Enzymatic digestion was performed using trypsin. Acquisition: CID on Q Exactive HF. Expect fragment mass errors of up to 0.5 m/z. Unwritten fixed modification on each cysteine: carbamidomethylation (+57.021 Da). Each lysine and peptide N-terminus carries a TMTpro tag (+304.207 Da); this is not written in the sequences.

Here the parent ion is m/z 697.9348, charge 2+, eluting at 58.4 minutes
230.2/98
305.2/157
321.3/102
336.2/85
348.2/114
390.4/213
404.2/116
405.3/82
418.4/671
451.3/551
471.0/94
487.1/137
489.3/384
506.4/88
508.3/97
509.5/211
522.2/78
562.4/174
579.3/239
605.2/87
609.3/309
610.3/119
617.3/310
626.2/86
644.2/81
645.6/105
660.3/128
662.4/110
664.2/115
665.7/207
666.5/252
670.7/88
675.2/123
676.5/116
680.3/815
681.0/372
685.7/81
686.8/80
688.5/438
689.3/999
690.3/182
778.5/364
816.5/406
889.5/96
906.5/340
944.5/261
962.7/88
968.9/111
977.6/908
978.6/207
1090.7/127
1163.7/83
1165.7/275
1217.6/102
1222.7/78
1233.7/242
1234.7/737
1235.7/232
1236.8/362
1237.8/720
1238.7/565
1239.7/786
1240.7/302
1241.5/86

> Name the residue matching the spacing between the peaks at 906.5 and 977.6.
It works out to 71.1, which fits alanine (A) (residue mass 71.0).

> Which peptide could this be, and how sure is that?
LAQAQQK (prob. 99%)

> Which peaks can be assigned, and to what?
689.3 [precursor-H2O^2], 977.6 [y6], 418.4 [b1], 451.3 [y1], 816.5 [b5], 489.3 [b2], 778.5 [y4], 906.5 [y5], 617.3 [b3], 944.5 [b6], 579.3 [y2], 390.4 [a1], 978.6 [y6 isotope], 562.4 [y2-NH3], 889.5 [y5-NH3]

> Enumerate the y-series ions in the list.
y1, y2, y4, y5 and y6.